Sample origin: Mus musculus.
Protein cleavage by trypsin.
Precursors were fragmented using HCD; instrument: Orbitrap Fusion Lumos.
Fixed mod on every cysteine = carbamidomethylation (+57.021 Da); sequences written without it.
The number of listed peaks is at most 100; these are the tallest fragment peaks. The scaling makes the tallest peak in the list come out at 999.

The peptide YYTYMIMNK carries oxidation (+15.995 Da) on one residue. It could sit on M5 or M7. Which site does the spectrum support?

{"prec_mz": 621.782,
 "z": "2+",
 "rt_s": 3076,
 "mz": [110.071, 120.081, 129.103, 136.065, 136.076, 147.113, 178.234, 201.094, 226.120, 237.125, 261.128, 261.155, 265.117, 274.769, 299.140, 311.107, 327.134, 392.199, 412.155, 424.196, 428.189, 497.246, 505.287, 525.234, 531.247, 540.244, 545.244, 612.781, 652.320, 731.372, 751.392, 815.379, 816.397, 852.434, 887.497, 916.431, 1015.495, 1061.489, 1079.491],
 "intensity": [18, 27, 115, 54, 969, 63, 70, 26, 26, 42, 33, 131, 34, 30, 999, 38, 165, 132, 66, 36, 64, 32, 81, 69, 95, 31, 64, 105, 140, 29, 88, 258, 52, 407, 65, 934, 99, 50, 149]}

Fits M5, not M7: y3+ at 392.199 and y4+ at 505.287. The modification is on M5: YYTYM[Oxidation]IMNK.

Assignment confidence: near certain
Assignments: 129.103 -> y1-H2O+ | 136.076 -> imm. Y | 147.113 -> y1+ | 237.125 -> int. YT-CO | 261.128 -> int. M[Oxidation]I | 261.155 -> y2+ | 265.117 -> int. YT | 299.140 -> a2+ | 311.107 -> int. YM[Oxidation] | 327.134 -> b2+ | 392.199 -> y3+ | 412.155 -> int. TYM[Oxidation] | 428.189 -> b3+ | 505.287 -> y4+ | 531.247 -> y8-H2O++ | 540.244 -> y8++ | 612.781 -> prec-H2O++ | 652.320 -> y5+ | 815.379 -> y6+ | 852.434 -> y7-CH4SO+ | 916.431 -> y7+ | 1015.495 -> y8-CH4SO+ | 1061.489 -> y8-H2O+ | 1079.491 -> y8+